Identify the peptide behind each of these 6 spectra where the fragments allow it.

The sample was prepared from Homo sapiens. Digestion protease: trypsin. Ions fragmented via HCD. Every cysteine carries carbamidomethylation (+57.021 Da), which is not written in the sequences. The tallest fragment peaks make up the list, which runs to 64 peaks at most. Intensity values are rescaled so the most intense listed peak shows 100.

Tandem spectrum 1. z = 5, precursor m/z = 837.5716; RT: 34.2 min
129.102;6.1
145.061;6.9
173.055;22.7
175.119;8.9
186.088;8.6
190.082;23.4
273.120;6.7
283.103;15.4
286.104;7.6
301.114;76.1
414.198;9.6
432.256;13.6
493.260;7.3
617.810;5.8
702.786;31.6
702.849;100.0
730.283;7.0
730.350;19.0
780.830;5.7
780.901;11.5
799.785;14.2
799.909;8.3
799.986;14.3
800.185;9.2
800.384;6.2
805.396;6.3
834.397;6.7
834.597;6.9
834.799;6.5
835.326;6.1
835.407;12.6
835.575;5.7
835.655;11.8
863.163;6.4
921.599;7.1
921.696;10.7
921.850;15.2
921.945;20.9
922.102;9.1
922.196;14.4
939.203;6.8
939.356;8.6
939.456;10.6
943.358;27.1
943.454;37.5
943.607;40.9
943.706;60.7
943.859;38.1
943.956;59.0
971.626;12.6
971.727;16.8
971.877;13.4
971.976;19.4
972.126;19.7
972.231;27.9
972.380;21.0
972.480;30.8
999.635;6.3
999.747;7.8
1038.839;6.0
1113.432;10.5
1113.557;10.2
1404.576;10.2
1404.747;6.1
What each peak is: 175.119 y1+, 432.256 y3+, 173.055 b2+, 301.114 b3+, 414.198 b4+, 283.103 b3-H2O+, 145.061 a2+, 273.120 a3+
Rank 1: N[Deamidated]GQISSEEPKQEEEREQGSDEISHHEKMEEEDKER - possible, 60%

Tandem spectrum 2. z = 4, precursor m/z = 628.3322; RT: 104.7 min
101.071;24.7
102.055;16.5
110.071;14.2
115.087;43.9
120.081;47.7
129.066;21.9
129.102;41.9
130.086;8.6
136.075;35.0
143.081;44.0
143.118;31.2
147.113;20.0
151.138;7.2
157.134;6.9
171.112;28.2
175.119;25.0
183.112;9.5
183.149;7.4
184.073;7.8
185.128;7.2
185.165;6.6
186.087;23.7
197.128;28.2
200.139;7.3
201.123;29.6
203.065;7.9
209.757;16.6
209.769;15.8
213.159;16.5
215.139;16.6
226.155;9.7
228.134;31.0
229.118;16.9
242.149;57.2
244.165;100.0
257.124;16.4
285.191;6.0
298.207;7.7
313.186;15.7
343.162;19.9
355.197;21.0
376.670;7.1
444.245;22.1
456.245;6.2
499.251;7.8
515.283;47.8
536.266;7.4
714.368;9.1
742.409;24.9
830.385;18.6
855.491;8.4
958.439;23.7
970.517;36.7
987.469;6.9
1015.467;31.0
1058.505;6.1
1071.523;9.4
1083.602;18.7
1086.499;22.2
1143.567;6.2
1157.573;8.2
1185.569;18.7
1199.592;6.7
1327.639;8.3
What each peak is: 147.113 y1+, 244.165 y2+, 444.245 y4+, 515.283 y5+, 742.409 y7+, 855.491 y8+, 970.517 y9+, 1083.602 y10+, 143.081 b2+, 242.149 b3+, 313.186 b4+, 499.251 b6+, 958.439 b10+, 1071.523 b11+, 536.266 b11++, 1199.592 b13+, 1327.639 b14+, 129.102 y1-H2O+, 130.086 y1-NH3+, 226.155 y2-H2O+, 355.197 y3-H2O+, 115.087 a2+, 285.191 a4+, 129.066 AG internal, 143.118 AV-CO internal, 157.134 IA-CO internal, 171.112 AV internal, 185.128 IA internal, 185.165 VL-CO internal, 186.087 GQ internal, 200.139 QV-CO internal, 201.123 LD-CO internal, 213.159 VL internal, 228.134 QV internal, 229.118 LD internal, 257.124 AGQ internal, 343.162 DIN internal, 456.245 QVLD internal, 101.071 imm Q, 102.055 imm E
Rank 1: AAVAGEDGRMIAGQVLDINLAAEPK as its M+1 isotope - probable, 90%
PTMs: none | Source protein: Heterogeneous nuclear ribonucleoproteins C1/C2 (HNRNPC, P07910)

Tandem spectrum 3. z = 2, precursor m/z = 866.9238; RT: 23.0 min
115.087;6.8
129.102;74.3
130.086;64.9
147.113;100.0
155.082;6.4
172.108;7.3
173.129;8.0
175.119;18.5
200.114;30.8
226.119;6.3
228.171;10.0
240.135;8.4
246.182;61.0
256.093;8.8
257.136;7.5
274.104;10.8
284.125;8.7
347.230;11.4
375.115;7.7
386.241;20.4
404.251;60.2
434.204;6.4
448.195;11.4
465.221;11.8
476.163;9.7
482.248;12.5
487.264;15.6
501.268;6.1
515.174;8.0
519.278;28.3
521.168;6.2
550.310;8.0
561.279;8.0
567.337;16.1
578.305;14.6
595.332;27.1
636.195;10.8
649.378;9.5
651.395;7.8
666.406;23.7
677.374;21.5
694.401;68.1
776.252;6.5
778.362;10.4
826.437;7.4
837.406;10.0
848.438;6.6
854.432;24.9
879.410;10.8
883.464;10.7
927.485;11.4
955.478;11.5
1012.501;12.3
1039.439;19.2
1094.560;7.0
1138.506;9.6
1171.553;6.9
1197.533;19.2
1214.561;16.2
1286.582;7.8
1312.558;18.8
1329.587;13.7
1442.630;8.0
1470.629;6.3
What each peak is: 147.113 y1+, 246.182 y2+, 347.230 y3+, 404.251 y4+, 519.278 y5+, 778.362 y8+, 879.410 y9+, 1039.439 y10+, 1138.506 y11+, 200.114 b1+, 257.136 b2+, 482.248 b4+, 595.332 b5+, 694.401 b6+, 854.432 b7+, 955.478 b8+, 1012.501 b9+, 1214.561 b11+, 1329.587 b12+, 129.102 y1-H2O+, 130.086 y1-NH3+, 228.171 y2-H2O+, 386.241 y4-H2O+, 501.268 y5-H2O+, 465.221 b4-NH3+, 578.305 b5-NH3+, 677.374 b6-NH3+, 837.406 b7-NH3+, 1197.533 b11-NH3+, 1312.558 b12-NH3+, 1470.629 b14-NH3+, 567.337 a5+, 666.406 a6+, 826.437 a7+, 927.485 a8+, 155.082 GP internal, 226.119 PQ internal, 256.093 DGT-H2O internal, 274.104 DGT internal, 375.115 GSDD internal
Rank 1: [Carbamyl]-RGPQLVCTGSDDGTVK - confident, 99%
PTMs: carbamylation on the N-terminus | Precursor error: +6.9 ppm | Source protein: U5 small nuclear ribonucleoprotein 40 kDa protein (SNRNP40, Q96DI7)

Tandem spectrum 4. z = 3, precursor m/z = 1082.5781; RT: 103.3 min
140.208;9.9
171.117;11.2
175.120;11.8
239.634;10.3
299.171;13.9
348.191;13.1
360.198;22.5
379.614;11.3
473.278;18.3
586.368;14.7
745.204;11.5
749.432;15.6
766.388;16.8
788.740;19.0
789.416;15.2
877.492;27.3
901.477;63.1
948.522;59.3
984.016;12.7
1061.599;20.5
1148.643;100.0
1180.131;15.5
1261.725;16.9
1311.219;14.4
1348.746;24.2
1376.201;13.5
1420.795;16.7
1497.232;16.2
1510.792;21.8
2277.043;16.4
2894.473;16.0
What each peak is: 175.120 y1+, 360.198 y3+, 473.278 y4+, 586.368 y5+, 749.432 y6+, 877.492 y7+, 948.522 y8+, 1061.599 y9+, 1148.643 y10+, 1261.725 y11+, 1348.746 y12+, 1311.219 y26++, 299.171 b3+
Rank 1: IANPVEGSSGRQVTITGSAASISLAQYLINAR as its M+1 isotope - likely, 65% / IANPVEGSSGRQ[Deamidated]VTITGSAASISLAQYLINAR - unlikely, 25%
Either deamidation, or the instrument picked a heavier isotope.
Source protein: Poly(rC)-binding protein 1 (PCBP1, Q15365)

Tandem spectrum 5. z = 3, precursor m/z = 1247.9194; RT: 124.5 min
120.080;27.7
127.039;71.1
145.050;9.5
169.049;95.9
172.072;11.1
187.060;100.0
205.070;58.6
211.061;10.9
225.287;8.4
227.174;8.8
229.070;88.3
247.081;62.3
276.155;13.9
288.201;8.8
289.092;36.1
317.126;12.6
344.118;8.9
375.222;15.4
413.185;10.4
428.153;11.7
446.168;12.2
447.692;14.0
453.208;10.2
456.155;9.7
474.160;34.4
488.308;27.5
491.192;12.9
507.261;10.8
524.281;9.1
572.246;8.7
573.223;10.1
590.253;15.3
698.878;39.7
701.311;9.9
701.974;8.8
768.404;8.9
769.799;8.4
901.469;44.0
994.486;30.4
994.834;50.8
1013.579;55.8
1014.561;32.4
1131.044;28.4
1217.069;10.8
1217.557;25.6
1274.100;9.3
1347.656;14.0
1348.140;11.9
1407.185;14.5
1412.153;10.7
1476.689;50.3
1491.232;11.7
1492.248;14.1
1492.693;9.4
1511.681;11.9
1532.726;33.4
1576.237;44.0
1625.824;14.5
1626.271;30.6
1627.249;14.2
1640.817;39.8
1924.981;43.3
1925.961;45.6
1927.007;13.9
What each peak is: 276.155 y2+, 375.222 y3+, 488.308 y4+, 1013.579 y8+, 1640.817 y14+, 1131.044 y18++, 1217.069 y20++, 1532.726 y25++, 1576.237 y26++, 172.072 b2+, 344.118 b4+, 491.192 b5+, 590.253 b6+, 1627.249 b28++, 474.160 b5-NH3+, 572.246 b6-H2O+, 573.223 b6-NH3+, 413.185 PEW internal, 120.080 imm F
Rank 1: NGDGFVSLEEFLGDYRWDPTANEDPEWILVEK as its M+1 isotope - probable, 90%
PTMs: none | Source protein: Reticulocalbin-2 (RCN2, Q14257)

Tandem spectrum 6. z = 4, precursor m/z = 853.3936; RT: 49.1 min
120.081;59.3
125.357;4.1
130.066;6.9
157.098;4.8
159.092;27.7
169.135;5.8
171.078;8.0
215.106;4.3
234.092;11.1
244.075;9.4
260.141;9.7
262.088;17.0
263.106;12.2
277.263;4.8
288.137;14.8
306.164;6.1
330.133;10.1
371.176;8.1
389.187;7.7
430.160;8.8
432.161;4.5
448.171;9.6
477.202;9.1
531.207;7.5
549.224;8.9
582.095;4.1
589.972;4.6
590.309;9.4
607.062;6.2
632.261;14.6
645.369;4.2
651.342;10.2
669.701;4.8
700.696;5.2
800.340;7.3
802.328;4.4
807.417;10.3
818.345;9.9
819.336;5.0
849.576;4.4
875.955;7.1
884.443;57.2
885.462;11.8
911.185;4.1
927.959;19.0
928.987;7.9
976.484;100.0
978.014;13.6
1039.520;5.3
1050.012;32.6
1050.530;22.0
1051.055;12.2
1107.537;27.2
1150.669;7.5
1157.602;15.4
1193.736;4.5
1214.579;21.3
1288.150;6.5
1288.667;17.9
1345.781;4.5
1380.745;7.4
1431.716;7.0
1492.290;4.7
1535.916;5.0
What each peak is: 807.417 y14++, 884.443 y16++, 589.972 y16+++, 927.959 y17++, 976.484 y18++, 1050.012 y19++, 1107.537 y20++, 1214.579 y22++, 262.088 b2+, 448.171 b3+, 244.075 b2-H2O+, 430.160 b3-H2O+, 531.207 b4-H2O+, 632.261 b5-H2O+, 234.092 a2+, 260.141 TW-CO internal, 288.137 TW internal, 330.133 DVD internal, 477.202 FDVD internal, 120.081 imm F, 159.092 imm W, 590.309 y16+++ 13C
Rank 1: CTWTTWFDVDFPSPGPHGGDKETYNNIIR - probable, 90%
PTMs: only the fixed ones | Precursor error: -0.3 ppm | Source protein: Mucin-5AC (MUC5AC, P98088)